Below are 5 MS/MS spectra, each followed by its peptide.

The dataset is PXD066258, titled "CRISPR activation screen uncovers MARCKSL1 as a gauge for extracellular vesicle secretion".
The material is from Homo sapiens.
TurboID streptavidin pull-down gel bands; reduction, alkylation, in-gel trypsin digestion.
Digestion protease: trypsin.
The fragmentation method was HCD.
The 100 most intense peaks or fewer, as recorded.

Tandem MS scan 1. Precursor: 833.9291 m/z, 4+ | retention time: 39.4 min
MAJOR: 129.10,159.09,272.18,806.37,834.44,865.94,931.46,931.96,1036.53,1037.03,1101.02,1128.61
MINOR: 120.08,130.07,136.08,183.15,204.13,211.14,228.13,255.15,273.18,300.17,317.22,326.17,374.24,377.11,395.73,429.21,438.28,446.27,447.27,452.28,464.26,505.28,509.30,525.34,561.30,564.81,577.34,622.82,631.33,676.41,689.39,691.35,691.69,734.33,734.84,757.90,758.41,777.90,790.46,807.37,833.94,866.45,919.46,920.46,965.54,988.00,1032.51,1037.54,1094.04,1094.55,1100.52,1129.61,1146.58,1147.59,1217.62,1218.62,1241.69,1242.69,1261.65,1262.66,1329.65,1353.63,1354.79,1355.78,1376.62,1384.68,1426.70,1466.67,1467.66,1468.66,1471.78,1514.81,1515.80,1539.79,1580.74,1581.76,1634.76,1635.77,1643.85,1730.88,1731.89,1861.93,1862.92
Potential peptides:
  KTPHLVNLNEDPLMSEC[Carbamidomethyl]LLYYIKDGITR, confident
Share of listed intensity explained: 45%
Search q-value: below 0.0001
Fragment matches: 136.08 [Imm-Y], 183.15 [PL-CO internal], 211.14 [PL internal], 228.13 [NL internal], 326.17 [DPL internal], 377.11 [SEC[Carbamidomethyl] internal], 395.73 [b7²⁺], 429.21 [PLMS internal], 446.27 [y4], 447.27 [PHLV internal], 452.28 [b8²⁺], 464.26 [b4], 509.30 [b9²⁺], 561.30 [y5], 564.81 [y9²⁺], 577.34 [b5], 622.82 [b11-NH3²⁺], 631.33 [b11²⁺], 676.41 [b6], 689.39 [y6], 691.35 [y17³⁺], 691.69 [y17³⁺ 13C], 757.90 [y12²⁺], 758.41 [y12²⁺ 13C], 790.46 [b7], 865.94 [y14²⁺], 866.45 [y14²⁺ 13C], 919.46 [y23³⁺], 931.46 [y15²⁺], 931.96 [y15²⁺ 13C], 965.54 [y8], 988.00 [y16²⁺], 1036.53 [y17²⁺], 1037.03 [y17²⁺ 13C], 1037.54 [y17²⁺ 13C2], 1094.04 [y18²⁺], 1094.55 [b19-NH3²⁺], 1128.61 [y9], 1129.61 [y9 13C], 1241.69 [y10], 1242.69 [y10 13C], 1261.65 [b11], 1262.66 [b11 13C], 1471.78 [b13], 1514.81 [y12], 1515.80 [y12 13C], 1643.85 [y13], 1730.88 [y14], 1731.89 [y14 13C], 1861.93 [y15], 1862.92 [y15 13C]

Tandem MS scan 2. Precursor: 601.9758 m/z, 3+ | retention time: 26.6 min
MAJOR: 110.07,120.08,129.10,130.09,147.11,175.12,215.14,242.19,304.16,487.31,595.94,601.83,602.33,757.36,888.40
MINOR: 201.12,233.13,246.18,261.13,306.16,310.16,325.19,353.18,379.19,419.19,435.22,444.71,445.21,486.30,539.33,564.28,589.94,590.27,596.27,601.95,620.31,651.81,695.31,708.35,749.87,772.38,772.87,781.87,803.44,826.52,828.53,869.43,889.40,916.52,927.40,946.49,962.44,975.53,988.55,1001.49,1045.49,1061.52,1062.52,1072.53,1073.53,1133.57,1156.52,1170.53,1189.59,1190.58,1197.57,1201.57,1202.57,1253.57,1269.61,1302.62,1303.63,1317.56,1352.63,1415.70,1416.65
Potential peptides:
  LKM[Oxidation]LTEAIMHDC[Carbamidomethyl]VVK, confident
Share of listed intensity explained: 47%
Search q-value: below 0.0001
Fragment matches: 110.07 [Imm-H], 129.10 [y1-H2O], 130.09 [y1-NH3], 147.11 [y1], 242.19 [b2], 246.18 [y2], 379.19 [y6²⁺], 444.71 [y7²⁺], 445.21 [EAIM internal], 564.28 [y14³⁺], 620.31 [y5], 651.81 [y11²⁺], 708.35 [y12²⁺], 749.87 [y13-CH4SO²⁺], 757.36 [y6], 772.87 [y13-H2O²⁺], 781.87 [y13²⁺], 803.44 [b7], 888.40 [y7], 889.40 [y7 13C], 916.52 [b8], 1001.49 [y8], 1072.53 [y9], 1073.53 [y9 13C], 1201.57 [y10], 1202.57 [y10 13C], 1302.62 [y11], 1303.63 [y11 13C], 1415.70 [y12]

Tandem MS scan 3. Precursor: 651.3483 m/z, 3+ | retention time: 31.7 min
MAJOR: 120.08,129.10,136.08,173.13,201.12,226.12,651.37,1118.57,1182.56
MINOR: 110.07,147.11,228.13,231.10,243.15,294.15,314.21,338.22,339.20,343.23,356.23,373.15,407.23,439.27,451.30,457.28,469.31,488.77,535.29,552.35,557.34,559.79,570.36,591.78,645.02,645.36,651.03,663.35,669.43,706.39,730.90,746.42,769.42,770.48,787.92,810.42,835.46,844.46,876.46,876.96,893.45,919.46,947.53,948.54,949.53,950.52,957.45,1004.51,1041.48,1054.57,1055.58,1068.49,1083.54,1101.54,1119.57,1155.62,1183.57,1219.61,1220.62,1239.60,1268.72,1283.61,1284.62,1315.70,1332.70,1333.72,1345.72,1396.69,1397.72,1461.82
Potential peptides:
  SILNKLTPQM[Oxidation]FQQLM[Oxidation]K, confident
Share of listed intensity explained: 74%
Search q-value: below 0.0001
Fragment matches: 120.08 [Imm-F], 129.10 [y1-H2O], 147.11 [y1], 173.13 [a2], 201.12 [b2], 226.12 [PQ internal], 228.13 [LN internal], 243.15 [NK internal], 294.15 [y2], 314.21 [b3], 343.23 [y3-CH4SO], 356.23 [LNK internal], 373.15 [PQM[Oxidation] internal], 407.23 [y3], 457.28 [NKLT internal], 469.31 [ILNK internal], 535.29 [y4], 559.79 [y9-CH4SO²⁺], 591.78 [y9²⁺], 663.35 [y5], 669.43 [b6], 746.42 [y6-CH4SO], 770.48 [b7], 810.42 [y6], 844.46 [y14-CH4SO²⁺], 876.46 [y14²⁺], 876.96 [y14²⁺ 13C], 893.45 [y7-CH4SO], 957.45 [y7], 1068.49 [y8-NH3], 1118.57 [y9-CH4SO], 1119.57 [y9-CH4SO 13C], 1182.56 [y9], 1183.57 [y9 13C], 1219.61 [y10-CH4SO], 1220.62 [y10-CH4SO 13C], 1283.61 [y10], 1284.62 [y10 13C], 1332.70 [y11-CH4SO], 1396.69 [y11]

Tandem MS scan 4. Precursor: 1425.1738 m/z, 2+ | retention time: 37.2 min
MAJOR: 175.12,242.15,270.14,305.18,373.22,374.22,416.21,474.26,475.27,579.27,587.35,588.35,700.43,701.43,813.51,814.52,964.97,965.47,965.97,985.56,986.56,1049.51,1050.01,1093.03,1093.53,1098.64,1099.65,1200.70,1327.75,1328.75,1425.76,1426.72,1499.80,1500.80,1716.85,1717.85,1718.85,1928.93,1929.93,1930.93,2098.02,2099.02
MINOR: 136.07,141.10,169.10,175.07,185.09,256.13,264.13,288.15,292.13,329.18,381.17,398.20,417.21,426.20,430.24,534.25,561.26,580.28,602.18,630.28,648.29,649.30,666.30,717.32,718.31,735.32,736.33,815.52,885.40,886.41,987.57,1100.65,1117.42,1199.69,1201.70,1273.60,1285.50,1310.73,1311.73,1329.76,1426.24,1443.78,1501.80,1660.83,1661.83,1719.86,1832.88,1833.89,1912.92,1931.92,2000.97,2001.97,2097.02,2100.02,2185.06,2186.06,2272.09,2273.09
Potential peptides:
  SSLQYSSPAPDGC[Carbamidomethyl]GDQTLGDLLLTPTR, confident
Share of listed intensity explained: 60%
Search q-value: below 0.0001
Fragment matches: 136.07 [Imm-Y], 141.10 [PA-CO internal], 169.10 [PA internal], 175.07 [b2], 175.12 [y1], 185.09 [SP internal], 242.15 [LQ internal], 256.13 [SPA internal], 264.13 [QY-CO internal], 270.14 [b3-H2O], 288.15 [b3], 292.13 [QY internal], 329.18 [SLQ internal], 373.22 [y3], 374.22 [y3 13C], 381.17 [PAPD internal], 398.20 [b4-H2O], 416.21 [b4], 417.21 [b4 13C], 474.26 [y4], 475.27 [y4 13C], 561.26 [b5-H2O], 579.27 [b5], 580.28 [b5 13C], 587.35 [y5], 588.35 [y5 13C], 602.18 [PDGC[Carbamidomethyl]GD internal], 648.29 [b6-H2O], 649.30 [b6-H2O 13C], 666.30 [b6], 700.43 [y6], 701.43 [y6 13C], 735.32 [b7-H2O], 736.33 [b7-H2O 13C], 813.51 [y7], 814.52 [y7 13C], 815.52 [y7 13C2], 964.97 [y18²⁺], 985.56 [y9], 986.56 [y9 13C], 987.57 [y9 13C2], 1098.64 [y10], 1099.65 [y10 13C], 1100.65 [y10 13C2], 1199.69 [y11], 1200.70 [y11 13C], 1201.70 [y11 13C2], 1310.73 [y12-NH3], 1311.73 [y12-NH3 13C], 1327.75 [y12], 1328.75 [y12 13C], 1329.76 [y12 13C2], 1499.80 [y14], 1500.80 [y14 13C], 1501.80 [y14 13C2], 1716.85 [y16], 1928.93 [y18], 2097.02 [y20]

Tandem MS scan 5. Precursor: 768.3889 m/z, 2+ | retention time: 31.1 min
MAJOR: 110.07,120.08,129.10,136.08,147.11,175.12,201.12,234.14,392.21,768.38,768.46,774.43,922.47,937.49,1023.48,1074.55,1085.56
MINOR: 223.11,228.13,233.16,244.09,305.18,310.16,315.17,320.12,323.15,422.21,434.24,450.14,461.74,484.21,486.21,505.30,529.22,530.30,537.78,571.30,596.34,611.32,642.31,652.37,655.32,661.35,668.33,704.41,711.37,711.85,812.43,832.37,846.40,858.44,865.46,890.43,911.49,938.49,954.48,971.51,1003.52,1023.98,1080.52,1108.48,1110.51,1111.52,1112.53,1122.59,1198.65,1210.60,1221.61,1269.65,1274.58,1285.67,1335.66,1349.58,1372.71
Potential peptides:
  ISNFHYLMQLNR, confident
Share of listed intensity explained: 35%
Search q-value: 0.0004
Fragment matches: 110.07 [Imm-H], 120.08 [Imm-F], 136.08 [Imm-Y], 175.12 [y1], 201.12 [b2], 228.13 [LN internal], 315.17 [b3], 486.21 [SNFH internal], 530.30 [y4], 537.78 [y8²⁺], 611.32 [y9²⁺], 661.35 [y5], 668.33 [y10²⁺], 711.85 [y11²⁺], 774.43 [y6], 937.49 [y7], 938.49 [y7 13C], 1074.55 [y8], 1221.61 [y9], 1335.66 [y10]